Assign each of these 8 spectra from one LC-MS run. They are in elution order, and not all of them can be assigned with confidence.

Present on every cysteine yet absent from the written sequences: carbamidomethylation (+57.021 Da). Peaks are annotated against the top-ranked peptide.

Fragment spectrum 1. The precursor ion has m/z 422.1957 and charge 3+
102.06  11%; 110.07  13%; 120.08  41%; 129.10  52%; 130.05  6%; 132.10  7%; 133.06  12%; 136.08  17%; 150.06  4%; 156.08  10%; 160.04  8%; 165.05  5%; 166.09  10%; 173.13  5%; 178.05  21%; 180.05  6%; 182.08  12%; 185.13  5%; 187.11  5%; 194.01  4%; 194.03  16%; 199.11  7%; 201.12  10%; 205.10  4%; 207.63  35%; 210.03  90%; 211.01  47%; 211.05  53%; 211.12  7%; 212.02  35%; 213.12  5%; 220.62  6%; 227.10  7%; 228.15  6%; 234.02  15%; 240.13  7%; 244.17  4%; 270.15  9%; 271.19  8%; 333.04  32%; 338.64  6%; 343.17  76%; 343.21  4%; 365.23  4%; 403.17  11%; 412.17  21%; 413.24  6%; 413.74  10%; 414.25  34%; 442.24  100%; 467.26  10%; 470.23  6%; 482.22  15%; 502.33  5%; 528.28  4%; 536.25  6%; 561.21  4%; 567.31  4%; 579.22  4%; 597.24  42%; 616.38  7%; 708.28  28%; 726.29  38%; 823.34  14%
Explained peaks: y1+ at 166.09; y3+ at 482.22; y4+ at 597.24; y5+ at 726.29; y6+ at 823.34; y6++ at 412.17; b2+ at 228.15; b3+ at 343.17; b4+ at 442.24; b5++ at 270.15; b8++ at 470.23; y5-H2O+ at 708.28; y6-H2O++ at 403.17; b2-NH3+ at 211.12; a4+ at 414.25; int EDRC at 561.21; imm E at 102.06; imm F at 120.08
Proposed peptides:
#1 ARDVPEDRCF [99%]
Modified residues: only the fixed ones; Monoisotopic mass: 1263.5666 Da; Precursor mass error: -1.1 ppm

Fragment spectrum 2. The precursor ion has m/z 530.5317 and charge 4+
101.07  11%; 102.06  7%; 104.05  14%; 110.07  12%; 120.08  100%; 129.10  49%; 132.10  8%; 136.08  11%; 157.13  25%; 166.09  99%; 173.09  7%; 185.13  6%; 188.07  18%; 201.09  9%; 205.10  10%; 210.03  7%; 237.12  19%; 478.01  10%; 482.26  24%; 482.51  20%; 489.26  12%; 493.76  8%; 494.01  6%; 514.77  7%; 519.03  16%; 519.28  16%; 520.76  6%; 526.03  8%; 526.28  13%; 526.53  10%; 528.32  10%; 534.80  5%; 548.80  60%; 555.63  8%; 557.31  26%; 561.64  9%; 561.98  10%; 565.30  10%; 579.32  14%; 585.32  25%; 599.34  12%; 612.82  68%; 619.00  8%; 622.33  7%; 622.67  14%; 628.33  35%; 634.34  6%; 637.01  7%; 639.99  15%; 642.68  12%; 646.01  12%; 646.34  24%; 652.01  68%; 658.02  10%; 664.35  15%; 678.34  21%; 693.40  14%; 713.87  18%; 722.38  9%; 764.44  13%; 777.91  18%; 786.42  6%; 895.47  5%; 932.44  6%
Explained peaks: y1+ at 166.09; y2+ at 237.12; y5+ at 565.30; y6+ at 693.40; y8+ at 895.47; b2+ at 185.13; b11++ at 548.80; b12++ at 612.82; b13++ at 678.34; b14++ at 713.87; b15++ at 777.91; b16+++ at 561.64; b17+++ at 585.32; b18+++ at 628.33; b19+++ at 652.01; a2+ at 157.13; precursor-H2O++++ at 526.03; precursor-NH3++++ at 526.28; int AE-CO at 173.09; int AE at 201.09; imm Q at 101.07; imm E at 102.06; imm M at 104.05; imm F at 120.08; precursor-NH3++++ M+1 at 526.53; b16+++ M+1 at 561.98
Proposed peptides:
#1 AIGARARAEAEQMAKKAEAF [99%]
Modified residues: none; Monoisotopic mass: 2118.1004 Da; Precursor mass error: -1.3 ppm

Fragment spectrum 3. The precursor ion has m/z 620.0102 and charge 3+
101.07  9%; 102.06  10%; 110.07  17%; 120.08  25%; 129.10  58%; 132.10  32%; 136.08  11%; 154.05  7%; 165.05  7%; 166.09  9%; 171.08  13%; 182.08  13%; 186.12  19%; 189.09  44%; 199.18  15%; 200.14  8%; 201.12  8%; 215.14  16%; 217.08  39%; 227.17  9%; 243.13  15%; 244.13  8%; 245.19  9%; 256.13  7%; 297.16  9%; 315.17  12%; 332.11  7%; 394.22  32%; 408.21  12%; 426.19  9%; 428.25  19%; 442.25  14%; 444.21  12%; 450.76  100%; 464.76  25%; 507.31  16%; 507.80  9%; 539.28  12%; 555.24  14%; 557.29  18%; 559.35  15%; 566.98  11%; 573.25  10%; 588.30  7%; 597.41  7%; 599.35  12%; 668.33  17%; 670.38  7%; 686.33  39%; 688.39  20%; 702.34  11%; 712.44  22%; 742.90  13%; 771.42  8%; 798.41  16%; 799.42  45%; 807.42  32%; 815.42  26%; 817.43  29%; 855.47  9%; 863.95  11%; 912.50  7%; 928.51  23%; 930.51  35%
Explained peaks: y1+ at 132.10; y2+ at 245.19; y5+ at 559.35; y6+ at 688.39; y7+ at 817.43; y8+ at 930.51; b2+ at 217.08; b3+ at 332.11; b5+ at 588.30; b6+ at 702.34; b7+ at 815.42; b7++ at 408.21; b8+ at 928.51; b8++ at 464.76; b13++ at 742.90; b14++ at 807.42; b15++ at 863.95; y2-H2O+ at 227.17; y6-H2O+ at 670.38; y7-H2O+ at 799.42; y8-H2O+ at 912.50; a2+ at 189.09; int GK at 186.12; int LE-CO at 215.14; int LE at 243.13; int DK at 244.13; int EGK-H2O at 297.16; int EGK at 315.17; int EEGK at 444.21; imm E at 102.06
Proposed peptides:
#1 SEDKKNIILEEGKEIL [99%]
Modified residues: none; Monoisotopic mass: 1857.0095 Da; Precursor mass error: -0.4 ppm

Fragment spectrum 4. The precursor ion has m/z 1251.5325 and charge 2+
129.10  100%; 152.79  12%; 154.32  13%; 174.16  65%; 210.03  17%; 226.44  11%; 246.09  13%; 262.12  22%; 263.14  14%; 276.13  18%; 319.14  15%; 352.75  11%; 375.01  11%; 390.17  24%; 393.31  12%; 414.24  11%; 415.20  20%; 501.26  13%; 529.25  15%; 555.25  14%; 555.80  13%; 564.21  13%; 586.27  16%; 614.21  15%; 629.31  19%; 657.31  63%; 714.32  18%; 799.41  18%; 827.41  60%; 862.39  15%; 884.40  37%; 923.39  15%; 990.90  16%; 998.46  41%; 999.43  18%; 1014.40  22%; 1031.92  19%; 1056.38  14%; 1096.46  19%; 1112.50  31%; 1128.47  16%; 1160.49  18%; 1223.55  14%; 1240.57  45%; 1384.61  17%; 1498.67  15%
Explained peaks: y5+ at 555.25; b4+ at 415.20; b6+ at 529.25; b7+ at 586.27; b8+ at 657.31; b9+ at 714.32; b10+ at 827.41; b12+ at 998.46; b13+ at 1112.50; b14+ at 1240.57; b16+ at 1384.61; b17+ at 1498.67; y3-H2O+ at 276.13; b14-NH3+ at 1223.55; b24-NH3++ at 1096.46; b26-NH3++ at 1160.49; a8+ at 629.31; a10+ at 799.41; int GGM at 246.09; int NFG at 319.14; int NFGA at 390.17
Proposed peptides:
#1 GNSRGGGAGLGNNQGSNM(ox)GGGMNFGAF [50%]
#2 GNSRGGGAGLGNNQGSNMGGGM(ox)NFGAF [40%]

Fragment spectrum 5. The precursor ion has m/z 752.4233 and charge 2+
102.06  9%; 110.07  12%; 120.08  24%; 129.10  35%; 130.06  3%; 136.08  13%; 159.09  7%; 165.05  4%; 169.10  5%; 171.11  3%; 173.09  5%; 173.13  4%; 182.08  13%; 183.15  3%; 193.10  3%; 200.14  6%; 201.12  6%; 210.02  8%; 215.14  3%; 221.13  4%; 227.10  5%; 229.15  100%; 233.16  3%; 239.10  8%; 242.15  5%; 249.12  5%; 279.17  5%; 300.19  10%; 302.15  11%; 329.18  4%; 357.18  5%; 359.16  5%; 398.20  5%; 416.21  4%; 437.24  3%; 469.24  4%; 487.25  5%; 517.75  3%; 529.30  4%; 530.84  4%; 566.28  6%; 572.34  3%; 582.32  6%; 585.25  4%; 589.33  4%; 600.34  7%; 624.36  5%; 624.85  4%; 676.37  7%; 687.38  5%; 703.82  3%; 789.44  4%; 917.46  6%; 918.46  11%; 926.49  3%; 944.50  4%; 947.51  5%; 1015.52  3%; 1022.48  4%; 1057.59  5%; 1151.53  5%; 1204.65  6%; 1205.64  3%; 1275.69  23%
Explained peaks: y2+ at 229.15; y3+ at 300.19; b3+ at 329.18; b4+ at 416.21; b5+ at 487.25; b9+ at 944.50; b10+ at 1057.59; b10++ at 529.30; b11+ at 1204.65; b12+ at 1275.69; b4-H2O+ at 398.20; b5-H2O+ at 469.24; b6-H2O+ at 582.32; b9-H2O+ at 926.49; a1+ at 102.06; a2+ at 173.09; int AP at 169.10; int IS-CO at 173.13; int AK at 200.14; int IS at 201.12; imm F at 120.08
Proposed peptides:
#1 (ac)-SAKSAISKEIFAPL [99%]
Modified residues: acetylation on the N-terminus; Monoisotopic mass: 1502.8344 Da; Precursor mass error: -1.6 ppm

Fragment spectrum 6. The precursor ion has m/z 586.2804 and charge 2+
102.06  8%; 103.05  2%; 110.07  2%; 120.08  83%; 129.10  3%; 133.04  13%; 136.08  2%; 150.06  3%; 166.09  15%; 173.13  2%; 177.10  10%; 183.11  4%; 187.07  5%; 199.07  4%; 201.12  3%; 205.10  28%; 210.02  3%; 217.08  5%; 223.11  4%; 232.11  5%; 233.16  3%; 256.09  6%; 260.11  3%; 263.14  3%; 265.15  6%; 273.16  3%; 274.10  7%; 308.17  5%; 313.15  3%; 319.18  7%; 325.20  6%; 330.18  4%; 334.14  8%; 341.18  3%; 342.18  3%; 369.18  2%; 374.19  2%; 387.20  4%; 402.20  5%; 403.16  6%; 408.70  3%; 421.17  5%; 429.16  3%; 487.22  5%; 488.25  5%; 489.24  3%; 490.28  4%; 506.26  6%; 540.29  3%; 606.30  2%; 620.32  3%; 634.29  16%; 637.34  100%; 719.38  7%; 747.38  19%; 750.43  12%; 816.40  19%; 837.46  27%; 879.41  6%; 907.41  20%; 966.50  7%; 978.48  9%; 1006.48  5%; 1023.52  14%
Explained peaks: y1+ at 166.09; y2+ at 265.15; b5+ at 487.22; b6+ at 634.29; b7+ at 747.38; b7++ at 374.19; b8+ at 907.41; b9+ at 1006.48; a6+ at 606.30; a7+ at 719.38; a8+ at 879.41; a9+ at 978.48; int SGE-H2O at 256.09; int SGE at 274.10; int EGF at 334.14; imm E at 102.06; imm F at 120.08; imm C(cam) at 133.04
Proposed peptides:
#1 RSGEGFLCVF [99%]
Modified residues: only the fixed ones; Monoisotopic mass: 1170.5492 Da; Precursor mass error: -2.5 ppm

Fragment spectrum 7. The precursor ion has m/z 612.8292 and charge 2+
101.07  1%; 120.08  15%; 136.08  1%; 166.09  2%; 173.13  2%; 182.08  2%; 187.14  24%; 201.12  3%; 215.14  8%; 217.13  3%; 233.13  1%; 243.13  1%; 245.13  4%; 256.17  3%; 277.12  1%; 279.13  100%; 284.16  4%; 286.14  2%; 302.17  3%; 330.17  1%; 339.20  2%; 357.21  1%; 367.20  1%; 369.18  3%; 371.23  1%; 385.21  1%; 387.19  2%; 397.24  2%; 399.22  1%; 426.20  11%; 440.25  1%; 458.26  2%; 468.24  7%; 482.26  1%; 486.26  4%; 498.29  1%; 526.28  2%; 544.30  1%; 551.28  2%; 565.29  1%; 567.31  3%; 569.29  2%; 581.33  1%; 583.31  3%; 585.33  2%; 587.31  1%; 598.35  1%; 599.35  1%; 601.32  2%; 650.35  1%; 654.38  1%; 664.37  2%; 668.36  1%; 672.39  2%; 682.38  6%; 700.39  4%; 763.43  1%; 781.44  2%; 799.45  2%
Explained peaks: y1+ at 182.08; y2+ at 279.13; y3+ at 426.20; b2+ at 215.14; b3+ at 302.17; b5+ at 544.30; b6+ at 601.32; b7+ at 700.39; b8+ at 799.45; b3-H2O+ at 284.16; b4-H2O+ at 397.24; b5-H2O+ at 526.28; b6-H2O+ at 583.31; b7-H2O+ at 682.38; b8-H2O+ at 781.44; a2+ at 187.14; a7+ at 672.39; int LS-CO at 173.13; int LS at 201.12; int FP-CO at 217.13; int LE at 243.13; int FP at 245.13; int GVV at 256.17; int EGV at 286.14; int EGVV at 385.21; int SLEG at 387.19; int LEGV at 399.22; imm F at 120.08; imm Y at 136.08
Proposed peptides:
#1 TLSLEGVVFPY [99%]
Modified residues: none; Monoisotopic mass: 1223.6438 Da; Precursor mass error: +0.0 ppm

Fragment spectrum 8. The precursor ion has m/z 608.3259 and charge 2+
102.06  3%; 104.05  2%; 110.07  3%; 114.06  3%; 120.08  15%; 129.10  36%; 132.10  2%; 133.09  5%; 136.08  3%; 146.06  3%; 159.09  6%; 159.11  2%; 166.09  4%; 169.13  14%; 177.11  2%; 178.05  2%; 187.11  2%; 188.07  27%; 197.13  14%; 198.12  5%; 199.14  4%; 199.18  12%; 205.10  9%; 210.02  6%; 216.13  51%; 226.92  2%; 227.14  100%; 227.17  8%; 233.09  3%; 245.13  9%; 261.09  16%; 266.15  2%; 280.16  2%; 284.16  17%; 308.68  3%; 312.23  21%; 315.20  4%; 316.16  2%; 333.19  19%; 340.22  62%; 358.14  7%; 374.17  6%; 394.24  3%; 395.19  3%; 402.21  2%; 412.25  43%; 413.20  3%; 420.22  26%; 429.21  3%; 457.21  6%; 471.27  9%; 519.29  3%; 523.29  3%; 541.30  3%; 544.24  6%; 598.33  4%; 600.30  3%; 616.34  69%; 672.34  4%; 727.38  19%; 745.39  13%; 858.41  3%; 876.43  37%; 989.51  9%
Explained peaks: y1+ at 205.10; y2+ at 333.19; y3+ at 420.22; y4+ at 519.29; y5+ at 616.34; y5++ at 308.68; y6+ at 745.39; y7+ at 876.43; y8+ at 989.51; b1+ at 114.06; b2+ at 227.14; b3+ at 340.22; b4+ at 471.27; b5+ at 600.30; y2-NH3+ at 316.16; y3-H2O+ at 402.21; y5-H2O+ at 598.33; y6-H2O+ at 727.38; y7-H2O+ at 858.41; a2+ at 199.14; a3+ at 312.23; int VS-CO at 159.11; int PV-CO at 169.13; int VS at 187.11; int PV at 197.13; int SK-H2O at 198.12; int SK at 216.13; int ME-CO at 233.09; int IM at 245.13; int ME at 261.09; int PVS-H2O at 266.15; int PVS at 284.16; int VSK at 315.20; int MEP at 358.14; int IME at 374.17; int PVSK at 412.25; int EPVS at 413.20; int MEPV at 457.21; imm E at 102.06; imm M at 104.05; imm W at 159.09
Proposed peptides:
#1 (ac)-ALIMEPVSKW [99%]
Modified residues: acetylation on the N-terminus; Monoisotopic mass: 1214.6369 Da; Precursor mass error: +0.3 ppm

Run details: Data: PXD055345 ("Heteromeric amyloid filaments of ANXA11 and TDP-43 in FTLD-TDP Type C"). Organism of origin: Homo sapiens. Sample details: material: prefrontal cortex, sarkosyl-insoluble filament extract; clinical group: FTLD-TDP type C; extract: sarkosyl-insoluble, chymotrypsin digest; fraction: 1. Digestion of the proteins employed chymotrypsin. For these measurements the instrument was Q Exactive Plus and fragmentation was done by HCD.